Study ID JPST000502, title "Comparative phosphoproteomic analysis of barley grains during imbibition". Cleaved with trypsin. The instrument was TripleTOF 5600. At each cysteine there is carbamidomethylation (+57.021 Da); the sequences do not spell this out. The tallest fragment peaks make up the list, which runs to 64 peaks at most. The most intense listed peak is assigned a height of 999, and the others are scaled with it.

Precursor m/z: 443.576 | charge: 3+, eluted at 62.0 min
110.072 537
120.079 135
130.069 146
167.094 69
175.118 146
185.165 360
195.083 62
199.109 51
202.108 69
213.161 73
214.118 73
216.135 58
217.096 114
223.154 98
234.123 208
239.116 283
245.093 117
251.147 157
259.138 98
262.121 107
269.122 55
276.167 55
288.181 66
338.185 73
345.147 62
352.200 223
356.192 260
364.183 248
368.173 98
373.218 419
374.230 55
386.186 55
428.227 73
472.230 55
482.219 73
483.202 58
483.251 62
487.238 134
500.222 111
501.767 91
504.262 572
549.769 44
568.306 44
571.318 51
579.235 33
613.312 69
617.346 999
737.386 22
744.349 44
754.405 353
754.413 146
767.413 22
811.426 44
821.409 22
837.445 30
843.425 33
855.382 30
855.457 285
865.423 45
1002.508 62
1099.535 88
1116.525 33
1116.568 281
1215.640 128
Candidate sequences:
* LVNFTHIMPTR 50%
* LVNFTHLMPTR 50%
Assignments for the first candidate: 110.072 -> immonium H, 120.079 -> immonium F, 175.118 -> y1, 185.165 -> a2, 199.109 -> internal PT, 213.161 -> b2, 214.118 -> internal VN, 234.123 -> internal NF-CO, 239.116 -> internal TH, 259.138 -> y2-NH3, 262.121 -> internal NF, 276.167 -> y2, 352.200 -> internal THI, 356.192 -> y3-NH3, 368.173 -> internal FTH-H2O, 373.218 -> y3, 386.186 -> internal FTH, 428.227 -> y7²⁺, 487.238 -> y4-NH3, 501.767 -> y8²⁺, 504.262 -> y4, 549.769 -> y9-H2O²⁺, 617.346 -> y5, 737.386 -> y6-NH3, 754.405 -> y6, 837.445 -> y7-H2O, 855.457 -> y7, 1002.508 -> y8, 1099.535 -> y9-NH3, 1116.568 -> y9, 1215.640 -> y10